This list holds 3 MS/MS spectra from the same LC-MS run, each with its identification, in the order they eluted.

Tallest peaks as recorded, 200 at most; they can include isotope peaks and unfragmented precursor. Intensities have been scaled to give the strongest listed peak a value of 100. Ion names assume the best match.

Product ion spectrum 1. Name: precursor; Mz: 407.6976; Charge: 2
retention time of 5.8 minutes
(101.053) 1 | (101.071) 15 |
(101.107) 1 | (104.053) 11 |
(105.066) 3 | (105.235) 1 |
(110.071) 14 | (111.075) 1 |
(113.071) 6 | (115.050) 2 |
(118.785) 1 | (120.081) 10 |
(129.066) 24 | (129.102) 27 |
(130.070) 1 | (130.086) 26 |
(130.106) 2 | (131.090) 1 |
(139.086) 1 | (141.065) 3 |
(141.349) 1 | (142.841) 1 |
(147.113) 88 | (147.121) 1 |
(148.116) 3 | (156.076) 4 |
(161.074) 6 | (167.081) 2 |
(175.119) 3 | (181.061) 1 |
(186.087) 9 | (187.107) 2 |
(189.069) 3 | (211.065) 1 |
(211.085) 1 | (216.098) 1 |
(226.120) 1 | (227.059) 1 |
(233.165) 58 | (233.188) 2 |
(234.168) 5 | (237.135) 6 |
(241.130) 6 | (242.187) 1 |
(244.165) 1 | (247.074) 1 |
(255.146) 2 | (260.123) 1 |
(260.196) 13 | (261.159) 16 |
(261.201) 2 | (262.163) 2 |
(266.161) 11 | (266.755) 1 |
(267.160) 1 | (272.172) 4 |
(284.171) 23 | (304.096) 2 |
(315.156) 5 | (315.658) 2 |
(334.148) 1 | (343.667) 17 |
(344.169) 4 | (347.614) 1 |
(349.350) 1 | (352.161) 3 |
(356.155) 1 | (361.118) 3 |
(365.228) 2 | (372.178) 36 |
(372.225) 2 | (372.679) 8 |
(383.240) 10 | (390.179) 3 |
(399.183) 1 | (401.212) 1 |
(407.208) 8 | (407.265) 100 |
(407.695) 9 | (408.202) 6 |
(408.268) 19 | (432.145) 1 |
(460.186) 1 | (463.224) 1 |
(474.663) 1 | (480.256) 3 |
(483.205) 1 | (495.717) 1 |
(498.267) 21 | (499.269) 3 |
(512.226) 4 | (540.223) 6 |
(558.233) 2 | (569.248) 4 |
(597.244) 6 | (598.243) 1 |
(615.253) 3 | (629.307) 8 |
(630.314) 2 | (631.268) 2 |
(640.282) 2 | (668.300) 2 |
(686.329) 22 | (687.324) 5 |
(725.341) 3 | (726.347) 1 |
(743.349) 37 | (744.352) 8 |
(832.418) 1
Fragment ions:
ion	m/z
y1 +K	147.11
y2 +H	284.17
y3 +V	383.24
y4 +D	498.27
y5 +M	629.31
y5++	315.16
y6 +G	686.33
y6++	343.67
y7 +G	743.35
y7++	372.18
b2 +AG	129.07
b3 +G	186.09
y1-H2O	129.10
y1-NH3	130.09
y2-H2O	266.16
y3-H2O	365.23
y4-H2O	480.26
y7-H2O	725.34
a2	101.07
prec-NH3++	399.18
prec++	407.70
internal GG	115.05
internal GM-CO	161.07
internal GM	189.07
internal VH	237.14
internal MD	247.07
internal GMD	304.10
internal DVH	352.16
internal GGMD	361.12
internal MDVH	483.21
imm K	101.11
imm M	104.05
imm H	110.07
imm H isotope	111.08
b2 isotope	130.07
y1-H2O isotope	130.11
y1-NH3 isotope	131.09
y1 isotope	148.12
y5++ isotope	315.66
y6++ isotope	344.17
y7++ isotope	372.68
y4 isotope	499.27
y5 isotope	630.31
y7-H2O isotope	726.35
y7 isotope	744.35
Proposed peptide: AGGMDVHK
Assignment confidence: 0.99
Elemental formula: C33H55N11O11S
Calculated monoisotopic mass: 813.3803 Da

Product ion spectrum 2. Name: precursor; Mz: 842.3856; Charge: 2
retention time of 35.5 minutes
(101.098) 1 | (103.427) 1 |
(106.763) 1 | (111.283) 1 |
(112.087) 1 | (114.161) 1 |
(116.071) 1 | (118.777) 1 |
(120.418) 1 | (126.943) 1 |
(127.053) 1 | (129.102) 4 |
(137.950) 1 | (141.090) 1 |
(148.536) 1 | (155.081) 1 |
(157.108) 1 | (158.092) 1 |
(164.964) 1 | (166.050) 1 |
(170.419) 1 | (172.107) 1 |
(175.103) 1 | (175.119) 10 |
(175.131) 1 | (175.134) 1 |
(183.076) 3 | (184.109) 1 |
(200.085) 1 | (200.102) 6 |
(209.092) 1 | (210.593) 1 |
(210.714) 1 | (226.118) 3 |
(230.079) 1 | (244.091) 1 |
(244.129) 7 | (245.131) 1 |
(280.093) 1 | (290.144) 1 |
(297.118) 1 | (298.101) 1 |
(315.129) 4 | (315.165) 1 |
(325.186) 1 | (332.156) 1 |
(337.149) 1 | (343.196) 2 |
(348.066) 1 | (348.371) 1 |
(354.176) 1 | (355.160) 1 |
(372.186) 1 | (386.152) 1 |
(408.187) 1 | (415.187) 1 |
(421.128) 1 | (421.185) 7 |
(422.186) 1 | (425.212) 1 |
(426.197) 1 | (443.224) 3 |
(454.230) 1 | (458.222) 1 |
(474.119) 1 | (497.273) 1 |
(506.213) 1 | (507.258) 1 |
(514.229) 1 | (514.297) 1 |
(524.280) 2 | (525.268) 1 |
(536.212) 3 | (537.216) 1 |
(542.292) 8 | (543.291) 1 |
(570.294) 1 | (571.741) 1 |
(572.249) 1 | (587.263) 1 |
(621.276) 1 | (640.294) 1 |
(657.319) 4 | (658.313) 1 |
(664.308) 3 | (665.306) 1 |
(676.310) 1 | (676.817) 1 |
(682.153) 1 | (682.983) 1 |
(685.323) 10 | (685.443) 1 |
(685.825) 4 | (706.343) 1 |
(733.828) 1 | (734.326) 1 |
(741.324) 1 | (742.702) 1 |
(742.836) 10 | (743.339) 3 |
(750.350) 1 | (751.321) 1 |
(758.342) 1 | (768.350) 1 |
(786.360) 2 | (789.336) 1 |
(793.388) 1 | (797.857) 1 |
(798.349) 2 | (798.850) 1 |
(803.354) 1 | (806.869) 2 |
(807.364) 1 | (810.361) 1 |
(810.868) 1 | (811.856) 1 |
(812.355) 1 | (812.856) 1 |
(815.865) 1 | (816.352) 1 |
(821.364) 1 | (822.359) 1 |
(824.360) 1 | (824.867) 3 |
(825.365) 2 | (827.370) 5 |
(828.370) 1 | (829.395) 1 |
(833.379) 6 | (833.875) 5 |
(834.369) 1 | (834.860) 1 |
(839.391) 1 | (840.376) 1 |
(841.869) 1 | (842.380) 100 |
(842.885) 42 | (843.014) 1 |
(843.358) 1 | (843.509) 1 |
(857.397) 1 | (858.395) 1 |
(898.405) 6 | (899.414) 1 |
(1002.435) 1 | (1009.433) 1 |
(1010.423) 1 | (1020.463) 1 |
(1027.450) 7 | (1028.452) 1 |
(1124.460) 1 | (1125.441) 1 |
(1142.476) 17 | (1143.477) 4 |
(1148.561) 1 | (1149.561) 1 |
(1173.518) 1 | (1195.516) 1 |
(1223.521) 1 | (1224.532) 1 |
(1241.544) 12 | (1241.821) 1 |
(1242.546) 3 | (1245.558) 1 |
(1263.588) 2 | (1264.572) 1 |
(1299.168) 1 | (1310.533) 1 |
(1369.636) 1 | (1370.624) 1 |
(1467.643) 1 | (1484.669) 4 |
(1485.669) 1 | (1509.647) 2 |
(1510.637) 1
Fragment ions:
ion	m/z
y1 +R	175.12
y2 +D	290.14
y3 +M	421.19
y4 +D	536.21
y5 +K	664.31
y6 +Y	827.37
y7 +A	898.41
y8 +E	1027.45
y8++	514.23
y9 +D	1142.48
y9++	571.74
y10 +V	1241.54
y10++	621.28
y11 +K	1369.64
y11++	685.32
y12 +D	1484.67
y12++	742.84
y13++ +Q	806.87
b2 +AQ	200.10
b3 +D	315.13
b4 +K	443.22
b5 +V	542.29
b6 +D	657.32
b7 +E	786.36
b8 +A	857.40
b9 +Y	1020.46
b10 +K	1148.56
b11 +D	1263.59
b13 +MD	1509.65
y1-H2O	157.11
y1-NH3	158.09
y8-H2O	1009.43
y8-NH3	1010.42
y9-H2O	1124.46
y9-NH3	1125.44
y12-NH3	1467.64
y12-H2O++	733.83
y13-H2O++	797.86
y13-NH3++	798.35
b2-NH3	183.08
b3-H2O	297.12
b3-NH3	298.10
b4-H2O	425.21
b4-NH3	426.20
b5-H2O	524.28
b5-NH3	525.27
b6-NH3	640.29
b7-H2O	768.35
b8-H2O	839.39
b8-NH3	840.38
a2	172.11
a5	514.30
prec-H2O++	833.38
prec++	842.38
internal QD	244.09
internal DK	244.13
internal DKV	343.20
internal QDK	372.19
internal DKVD	458.22
imm R-NH3	112.09
internal DK isotope	245.13
y3 isotope	422.19
y4 isotope	537.22
b5 isotope	543.29
y5 isotope	665.31
y11++ isotope	685.83
y12-H2O++ isotope	734.33
y12++ isotope	743.34
y13-NH3++ isotope	798.85
y13++ isotope	807.36
y6 isotope	828.37
prec-H2O++ isotope	833.88
prec++ isotope	842.89
b8 isotope	858.40
y7 isotope	899.41
y8 isotope	1028.45
y9 isotope	1143.48
b10 isotope	1149.56
y10 isotope	1242.55
y12 isotope	1485.67
Proposed peptide: AQDKVDEAYKDMDR
Assignment confidence: 0.99
Elemental formula: C69H110N20O27S
Calculated monoisotopic mass: 1682.7570 Da
Protein: Alpha-1,4 glucan phosphorylase (AXG93_4145s1050, A0A176WM91)

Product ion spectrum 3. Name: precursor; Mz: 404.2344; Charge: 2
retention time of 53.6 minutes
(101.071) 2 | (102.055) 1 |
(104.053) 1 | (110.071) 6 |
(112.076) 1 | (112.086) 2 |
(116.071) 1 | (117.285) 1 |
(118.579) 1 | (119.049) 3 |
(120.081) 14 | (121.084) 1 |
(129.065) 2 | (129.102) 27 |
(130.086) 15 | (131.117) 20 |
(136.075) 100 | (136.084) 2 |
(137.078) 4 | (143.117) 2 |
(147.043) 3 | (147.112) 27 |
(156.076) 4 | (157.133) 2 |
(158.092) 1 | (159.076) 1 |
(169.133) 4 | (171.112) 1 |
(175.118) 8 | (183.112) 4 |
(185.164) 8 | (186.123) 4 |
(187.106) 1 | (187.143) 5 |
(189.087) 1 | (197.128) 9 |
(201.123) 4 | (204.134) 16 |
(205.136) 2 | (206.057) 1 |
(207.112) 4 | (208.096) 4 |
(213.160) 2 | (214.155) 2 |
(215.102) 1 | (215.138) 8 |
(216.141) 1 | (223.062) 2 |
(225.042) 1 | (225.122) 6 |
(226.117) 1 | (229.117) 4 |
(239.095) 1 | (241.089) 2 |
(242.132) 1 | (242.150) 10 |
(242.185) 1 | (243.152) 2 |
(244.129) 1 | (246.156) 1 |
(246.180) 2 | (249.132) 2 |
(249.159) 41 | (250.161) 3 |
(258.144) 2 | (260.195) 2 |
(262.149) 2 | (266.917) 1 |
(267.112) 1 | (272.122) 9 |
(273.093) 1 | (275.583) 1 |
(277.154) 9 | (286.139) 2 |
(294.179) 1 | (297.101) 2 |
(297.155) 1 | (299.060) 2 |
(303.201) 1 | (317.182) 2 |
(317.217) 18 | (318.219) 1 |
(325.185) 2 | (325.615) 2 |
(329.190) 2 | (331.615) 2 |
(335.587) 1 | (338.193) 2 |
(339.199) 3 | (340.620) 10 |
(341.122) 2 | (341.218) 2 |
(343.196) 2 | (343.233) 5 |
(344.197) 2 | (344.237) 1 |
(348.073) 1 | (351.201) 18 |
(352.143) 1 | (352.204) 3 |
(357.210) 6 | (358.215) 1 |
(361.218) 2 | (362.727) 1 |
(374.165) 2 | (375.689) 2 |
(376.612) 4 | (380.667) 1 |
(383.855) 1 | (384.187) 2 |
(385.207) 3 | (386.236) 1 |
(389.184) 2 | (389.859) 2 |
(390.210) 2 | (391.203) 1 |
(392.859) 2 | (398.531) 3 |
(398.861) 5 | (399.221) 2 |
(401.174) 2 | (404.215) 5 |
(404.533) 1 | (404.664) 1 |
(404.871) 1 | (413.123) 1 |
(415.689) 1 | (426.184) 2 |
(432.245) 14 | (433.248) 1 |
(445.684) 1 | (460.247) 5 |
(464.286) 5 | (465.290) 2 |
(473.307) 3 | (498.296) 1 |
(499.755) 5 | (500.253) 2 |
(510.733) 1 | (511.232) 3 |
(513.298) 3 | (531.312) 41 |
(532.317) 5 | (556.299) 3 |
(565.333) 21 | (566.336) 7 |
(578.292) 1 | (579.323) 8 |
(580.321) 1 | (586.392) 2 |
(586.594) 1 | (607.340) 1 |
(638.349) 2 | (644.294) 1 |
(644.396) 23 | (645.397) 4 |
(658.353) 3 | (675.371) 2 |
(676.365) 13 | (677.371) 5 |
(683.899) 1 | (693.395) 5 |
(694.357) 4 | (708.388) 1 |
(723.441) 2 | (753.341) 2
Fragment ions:
ion	m/z
y1 +K	147.11
y2 +L	260.20
y3 +G	317.22
y4 +D	432.25
y5 +V	531.31
y6 +L	644.40
b2 +YL	277.15
y1-H2O	129.10
y1-NH3	130.09
y2-H2O	242.19
y5-H2O	513.30
a2	249.16
internal GL-CO	143.12
internal GL	171.11
internal LV-CO	185.16
internal VD-CO	187.11
internal LV	213.16
internal VD	215.10
internal VDG	272.12
internal DGL	286.14
internal LVDG	385.21
imm Y	136.08
imm Y isotope	137.08
a2 isotope	250.16
y3 isotope	318.22
y4 isotope	433.25
y5 isotope	532.32
y6 isotope	645.40
Proposed peptide: YLVDGLK
Assignment confidence: 0.99
Elemental formula: C38H62N8O11
Calculated monoisotopic mass: 806.4538 Da
Protein: Phosphatidylinositol N-acetylglucosaminyltransferase subunit H conserved domain-containing protein (AXG93_590s1080, A0A176VWI9)

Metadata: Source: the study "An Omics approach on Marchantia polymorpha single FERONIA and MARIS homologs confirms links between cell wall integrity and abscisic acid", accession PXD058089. The sample was taken from Marchantia polymorpha. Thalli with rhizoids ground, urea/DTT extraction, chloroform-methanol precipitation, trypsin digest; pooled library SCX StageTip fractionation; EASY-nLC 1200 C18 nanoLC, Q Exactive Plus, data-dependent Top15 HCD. Conditions of this sample: run type: fraction series; material: thallus with rhizoids; pooled conditions: Tak-1, Tak-2, Mpfer-1, Mpmri-1; extract: strong cation exchange fractionation; fraction: SCX fraction 7. Digestion of the proteins employed trypsin. Note that the data were acquired on Q Exactive Plus with HCD fragmentation.